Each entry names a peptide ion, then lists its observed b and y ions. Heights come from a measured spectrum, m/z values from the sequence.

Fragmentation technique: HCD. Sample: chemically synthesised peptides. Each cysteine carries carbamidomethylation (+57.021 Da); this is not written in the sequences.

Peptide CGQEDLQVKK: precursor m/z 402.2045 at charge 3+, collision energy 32
BEGIN PEAKS
[147.113,100] = y1
[218.059,41] = b2
[275.208,86] = y2
[308.213,21] = y5^2
[346.118,63] = b3
[365.727,11] = y6^2
[374.276,69] = y3
[430.248,13] = y7^2
[475.161,31] = b4
[502.335,39] = y4
[522.788,13] = y9^2
[590.188,62] = b5
[615.419,16] = y5
[730.446,24] = y6
[859.488,21] = y7
END PEAKS

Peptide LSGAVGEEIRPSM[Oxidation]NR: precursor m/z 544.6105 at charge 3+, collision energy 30
BEGIN PEAKS
[175.119,9] = y1
[201.123,26] = b2
[258.145,8] = b3
[329.182,7] = b4
[428.250,2] = b5
[445.237,4] = y7^2
[574.280,4] = y9^2
[602.791,51] = y10^2
[652.325,38] = y11^2
[687.843,13] = y12^2
[716.354,97] = y13^2
[759.870,100] = y14^2
END PEAKS

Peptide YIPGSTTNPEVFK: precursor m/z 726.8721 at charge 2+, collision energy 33
BEGIN PEAKS
[147.113,17] = y1
[277.155,11] = b2
[294.181,34] = y2
[393.250,13] = y3
[522.292,2] = y4
[588.798,100] = y11^2
[619.345,49] = y5
[645.340,1] = y12^2
[733.388,13] = y6
[834.436,17] = y7
[935.483,12] = y8
[1022.515,19] = y9
[1079.537,38] = y10
[1159.563,2] = b11
[1176.589,34] = y11
END PEAKS

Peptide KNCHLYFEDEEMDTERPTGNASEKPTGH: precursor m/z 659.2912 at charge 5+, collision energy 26
BEGIN PEAKS
[156.077,37] = y1
[213.098,4] = y2
[270.150,7] = y5^2
[270.621,16] = b4^2
[327.163,48] = b5^2
[378.188,15] = y7^2
[408.695,100] = b6^2
[411.199,59] = y4
[482.229,47] = b7^2
[527.925,36] = y15^3
[539.294,17] = y5
[540.235,73] = b4
[546.750,54] = b8^2
[566.268,20] = y16^3
[598.289,16] = y12^2
[604.264,49] = b9^2
[609.948,41] = y17^3
[652.962,12] = y18^3
[653.319,88] = b5
[668.336,20] = y6
[668.785,25] = b10^2
[676.339,11] = y13^2
[695.976,35] = y19^3
[733.306,27] = b11^2
[734.319,78] = y20^3
[740.861,6] = y14^2
[755.368,23] = y7
[777.333,40] = y21^3
[791.384,35] = y15^2
[798.827,8] = b12^2
[816.382,30] = b6
[823.014,11] = b20^3
[826.356,61] = y22^3
[846.694,7] = b21^3
[848.898,53] = y16^2
[856.340,10] = b13^2
[880.710,21] = y23^3
[914.418,46] = y17^2
[940.448,6] = y9
[963.451,7] = b7
[978.939,31] = y18^2
[1043.461,11] = y19^2
[1092.493,13] = b8
[1100.974,28] = y20^2
[1165.495,19] = y21^2
END PEAKS

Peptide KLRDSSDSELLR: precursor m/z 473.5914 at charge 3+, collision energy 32
BEGIN PEAKS
[175.119,35] = y1
[199.647,1] = b3^2
[201.147,1] = y3^2
[257.161,4] = b4^2
[288.203,30] = y2
[300.677,3] = b5^2
[309.184,1] = y5^2
[344.193,4] = b6^2
[398.287,1] = b3
[401.287,60] = y3
[401.706,12] = b7^2
[445.222,4] = b8^2
[509.744,5] = b9^2
[513.314,7] = b4
[530.330,34] = y4
[566.286,3] = b10^2
[589.294,19] = y10^2
[600.346,5] = b5
[617.362,62] = y5
[645.836,100] = y11^2
[687.378,5] = b6
[732.389,21] = y6
[802.405,11] = b7
[819.421,5] = y7
[889.437,4] = b8
[906.453,6] = y8
[1018.480,3] = b9
[1021.480,3] = y9
[1131.564,1] = b10
END PEAKS

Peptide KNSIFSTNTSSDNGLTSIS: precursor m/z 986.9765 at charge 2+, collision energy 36
BEGIN PEAKS
[219.134,29] = y2
[243.145,17] = b2
[330.177,12] = b3
[407.214,10] = y4
[443.261,28] = b4
[590.330,41] = b5
[677.362,18] = b6
[698.821,7] = b13^2
[727.331,100] = b14^2
[778.409,20] = b7
[834.397,9] = b16^2
[892.452,18] = b8
[993.500,19] = b9
[1080.532,6] = b10
[1282.591,9] = b12
[1453.655,12] = b14
END PEAKS

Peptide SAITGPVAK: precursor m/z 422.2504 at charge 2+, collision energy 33
BEGIN PEAKS
[147.113,18] = y1
[159.076,28] = b2
[218.150,30] = y2
[272.160,7] = b3
[317.218,3] = y3
[373.208,3] = b4
[414.271,25] = y4
[471.293,48] = y5
[527.282,2] = b6
[572.340,100] = y6
[685.424,29] = y7
[697.388,2] = b8
[756.461,3] = y8
END PEAKS

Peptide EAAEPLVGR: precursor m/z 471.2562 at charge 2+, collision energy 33
BEGIN PEAKS
[175.119,4] = y1
[201.087,26] = b2
[222.650,1] = y4^2
[232.140,12] = y2
[271.176,19] = y5^2
[272.124,6] = b3
[331.209,11] = y3
[401.167,1] = b4
[444.293,9] = y4
[541.346,100] = y5
[670.388,9] = y6
[741.425,18] = y7
[812.462,2] = y8
END PEAKS

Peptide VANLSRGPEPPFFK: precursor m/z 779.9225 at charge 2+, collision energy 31
BEGIN PEAKS
[147.113,19] = y1
[171.113,7] = b2
[285.156,15] = b3
[294.181,37] = y2
[349.701,1] = b7^2
[398.240,4] = b4
[441.250,3] = y3
[462.749,4] = b9^2
[485.272,1] = b5
[511.275,19] = b10^2
[538.302,15] = y4
[559.801,10] = b11^2
[581.306,1] = y10^2
[633.336,6] = b12^2
[635.355,81] = y5
[637.848,2] = y11^2
[641.373,10] = b6
[694.870,11] = y12^2
[698.394,5] = b7
[706.870,4] = b13^2
[730.388,8] = y13^2
[795.447,3] = b8
[861.451,2] = y7
[918.472,6] = y8
[924.490,100] = b9
[1021.543,8] = b10
[1074.573,2] = y9
[1161.605,7] = y10
[1265.664,22] = b12
[1274.689,2] = y11
[1388.732,2] = y12
[1412.732,9] = b13
[1459.769,1] = y13
END PEAKS

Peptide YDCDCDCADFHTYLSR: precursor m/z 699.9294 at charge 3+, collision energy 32
BEGIN PEAKS
[175.119,29] = y1
[262.151,34] = y2
[279.098,44] = b2
[375.235,32] = y3
[388.706,18] = y6^2
[439.128,15] = b3
[462.240,23] = y7^2
[519.754,16] = y8^2
[538.298,45] = y4
[554.155,7] = b4
[555.272,17] = y9^2
[635.288,54] = y10^2
[639.346,100] = y5
[692.801,36] = y11^2
[714.186,2] = b5
[772.816,62] = y12^2
[776.405,63] = y6
[829.213,3] = b6
[830.330,49] = y13^2
[910.345,38] = y14^2
[923.473,46] = y7
[967.859,32] = y15^2
[1038.500,39] = y8
[1109.537,28] = y9
[1175.307,2] = b9
[1269.568,22] = y10
[1384.595,14] = y11
[1544.626,3] = y12
END PEAKS

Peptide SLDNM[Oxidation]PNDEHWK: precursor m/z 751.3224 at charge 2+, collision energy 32
BEGIN PEAKS
[147.113,7] = y1
[201.123,17] = b2
[316.150,8] = b3
[333.192,19] = y2
[430.193,8] = b4
[463.212,4] = y7^2
[470.251,14] = y3
[536.729,5] = y8^2
[577.229,15] = b5
[593.751,4] = y9^2
[599.294,10] = y4
[651.264,4] = y10^2
[707.806,1] = y11^2
[714.321,6] = y5
[828.363,5] = y6
[903.351,1] = b8
[925.416,100] = y7
[1072.452,6] = y8
[1169.453,3] = b10
[1186.495,4] = y9
[1301.521,7] = y10
END PEAKS

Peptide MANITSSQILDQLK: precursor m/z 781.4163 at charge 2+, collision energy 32
BEGIN PEAKS
[147.113,16] = y1
[203.085,9] = b2
[260.197,5] = y2
[317.128,33] = b3
[388.255,5] = y3
[430.212,2] = b4
[503.282,9] = y4
[616.366,9] = y5
[618.292,100] = b6
[729.451,5] = y6
[944.541,6] = y8
[946.466,2] = b9
[1031.573,17] = y9
[1059.550,17] = b10
[1132.621,26] = y10
[1245.705,3] = y11
[1359.748,2] = y12
END PEAKS